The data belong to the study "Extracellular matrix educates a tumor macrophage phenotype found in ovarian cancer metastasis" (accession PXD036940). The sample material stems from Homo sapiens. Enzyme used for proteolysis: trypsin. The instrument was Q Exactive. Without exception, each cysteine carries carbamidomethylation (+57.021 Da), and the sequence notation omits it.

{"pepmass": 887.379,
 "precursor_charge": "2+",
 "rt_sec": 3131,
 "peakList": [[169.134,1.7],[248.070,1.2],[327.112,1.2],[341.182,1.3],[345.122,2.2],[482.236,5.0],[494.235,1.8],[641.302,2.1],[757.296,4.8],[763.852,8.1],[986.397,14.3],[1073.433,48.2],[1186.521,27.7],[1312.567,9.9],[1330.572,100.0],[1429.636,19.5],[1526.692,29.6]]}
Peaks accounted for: y4 at 482.236, y6 +CD at 757.296, y8 +TQ at 986.397, y9 +S at 1073.433, y10 +L at 1186.521, y12 +GS at 1330.572, y13 +V at 1429.636, y14 +P at 1526.692, y14 2+ at 763.852, b2 +CS at 248.070, b3 +P at 345.122, y12-H2O at 1312.567, b3-H2O at 327.112, SPVG internal at 341.182
Candidate peptides:
* CSPVGSLSTQCDSYGR (0.99)
Modified residues: only the fixed ones; Calculated mass: 1772.7458 Da; Backbone bonds with an ion: 8 of 15; Specificity: one end was not made by the enzyme; Residues whose order the peaks leave open: C1-S2, G5-S6, T9-Q10, C11-D12, S13-R16